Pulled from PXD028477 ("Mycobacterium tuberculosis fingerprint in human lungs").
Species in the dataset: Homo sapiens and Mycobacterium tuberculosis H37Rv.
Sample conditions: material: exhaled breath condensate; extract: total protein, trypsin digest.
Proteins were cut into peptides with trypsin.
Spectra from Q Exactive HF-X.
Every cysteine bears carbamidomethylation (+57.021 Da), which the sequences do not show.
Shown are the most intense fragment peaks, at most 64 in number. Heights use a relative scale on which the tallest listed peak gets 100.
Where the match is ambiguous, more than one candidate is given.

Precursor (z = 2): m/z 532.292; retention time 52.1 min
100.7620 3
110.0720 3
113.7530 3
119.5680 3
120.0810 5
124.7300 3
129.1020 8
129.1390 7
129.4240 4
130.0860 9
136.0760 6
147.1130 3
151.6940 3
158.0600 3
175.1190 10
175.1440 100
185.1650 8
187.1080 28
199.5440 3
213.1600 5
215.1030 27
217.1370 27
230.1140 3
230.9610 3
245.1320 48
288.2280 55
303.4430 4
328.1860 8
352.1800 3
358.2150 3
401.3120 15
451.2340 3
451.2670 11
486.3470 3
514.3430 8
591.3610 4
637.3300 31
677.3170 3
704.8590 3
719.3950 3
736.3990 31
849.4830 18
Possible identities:
1. DVIVADYLR (prob. 99%)
Mods: none; Elemental formula: C48H78N12O15; Monoisotopic mass: 1062.5710 Da; Backbone bonds with an ion: 5 of 8; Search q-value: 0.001; Species: Mycobacterium tuberculosis
Matched peaks: 136.0760 is Imm-Y; 175.1190 is y1; 187.1080 is a2; 215.1030 is b2; 328.1860 is b3; 451.2670 is y3; 637.3300 is y5; 736.3990 is y6; 849.4830 is y7